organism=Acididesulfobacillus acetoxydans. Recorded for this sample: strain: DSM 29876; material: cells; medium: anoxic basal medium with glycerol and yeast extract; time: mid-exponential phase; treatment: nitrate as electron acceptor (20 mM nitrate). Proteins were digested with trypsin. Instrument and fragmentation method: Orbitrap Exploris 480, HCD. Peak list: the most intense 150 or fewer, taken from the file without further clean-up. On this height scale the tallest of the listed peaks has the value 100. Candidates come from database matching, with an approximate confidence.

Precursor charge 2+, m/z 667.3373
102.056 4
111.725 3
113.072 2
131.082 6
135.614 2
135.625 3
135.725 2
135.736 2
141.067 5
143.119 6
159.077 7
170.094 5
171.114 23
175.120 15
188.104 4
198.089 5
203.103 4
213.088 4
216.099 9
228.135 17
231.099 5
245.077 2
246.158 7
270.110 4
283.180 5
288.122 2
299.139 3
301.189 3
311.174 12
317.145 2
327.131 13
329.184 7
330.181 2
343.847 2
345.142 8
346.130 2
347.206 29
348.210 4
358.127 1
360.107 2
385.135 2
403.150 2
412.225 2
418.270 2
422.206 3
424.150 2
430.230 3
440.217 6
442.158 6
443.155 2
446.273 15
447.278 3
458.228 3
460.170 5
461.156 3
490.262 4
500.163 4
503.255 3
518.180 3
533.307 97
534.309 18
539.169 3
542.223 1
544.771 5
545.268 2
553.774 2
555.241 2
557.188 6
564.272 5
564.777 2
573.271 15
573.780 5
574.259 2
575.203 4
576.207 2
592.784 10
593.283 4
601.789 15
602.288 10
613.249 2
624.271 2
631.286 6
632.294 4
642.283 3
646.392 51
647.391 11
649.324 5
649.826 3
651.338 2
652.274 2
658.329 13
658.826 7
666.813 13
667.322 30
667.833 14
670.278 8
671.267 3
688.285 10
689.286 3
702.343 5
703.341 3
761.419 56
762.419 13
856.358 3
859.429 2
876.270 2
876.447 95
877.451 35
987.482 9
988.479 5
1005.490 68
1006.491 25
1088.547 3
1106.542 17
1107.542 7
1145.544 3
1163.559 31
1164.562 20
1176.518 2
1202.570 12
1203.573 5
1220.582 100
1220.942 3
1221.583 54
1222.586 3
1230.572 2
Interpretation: IGGTEDDISVTAR
ID confidence: 99%
Mods: none
Elemental formula: C54H92N16O23
Precursor error: +5.9 ppm
Share of listed intensity explained: 79%
Bonds covered: 12 of 12
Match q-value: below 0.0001
Source protein: D-tagatose-1,6-bisphosphate aldolase subunit GatY (DEACI_0378, A0A8S0WVP0)
Taxon: Acididesulfobacillus acetoxydans
Observed mass: 1332.660 Da
Order not fixed by the main ion series: none
Ions assigned: immonium E = 102.06, internal GT-CO = 131.08, internal GT-H2O = 141.07, a2 = 143.12, internal GT = 159.08, b2 = 171.11, y1 = 175.12, internal GGT-H2O = 198.09, internal TE-CO = 203.10, internal TE-H2O = 213.09, internal GGT = 216.10, b3 = 228.14, internal TE = 231.10, internal ED = 245.08, y2 = 246.16, internal GTE-H2O = 270.11, internal GTE = 288.12, a4 = 301.19, b4-H2O = 311.17, b4 = 329.18, y3-NH3 = 330.18, internal GGTE = 345.14, y3 = 347.21, y3 13C = 348.21, internal EDD = 360.11, internal GTED = 403.15, a5 = 430.23, b5-H2O = 440.22, y4 = 446.27, y4 13C = 447.28, b5 = 458.23, internal TEDD = 461.16, y9++ = 503.26, y5 = 533.31, y5 13C = 534.31, y10-H2O++ = 544.77, y10-H2O++ 13C = 545.27, y10++ = 553.77, b6-H2O = 555.24, y12-H2O++ = 601.79, y12-H2O++ 13C = 602.29, y6 = 646.39, y6 13C = 647.39, parent-H2O++ = 658.33, parent-H2O++ 13C = 658.83, b7-H2O = 670.28, b7 = 688.29, b7 13C = 689.29, y7 = 761.42, y7 13C = 762.42, y8-NH3 = 859.43, y8 = 876.45, y8 13C = 877.45, y9 = 1005.49, y9 13C = 1006.49, y10 = 1106.54, y10 13C = 1107.54, y11-H2O = 1145.54, y11 = 1163.56, y11 13C = 1164.56, y12-H2O = 1202.57, y12-H2O 13C = 1203.57, y12 = 1220.58, y12 13C = 1221.58, y12 13C2 = 1222.59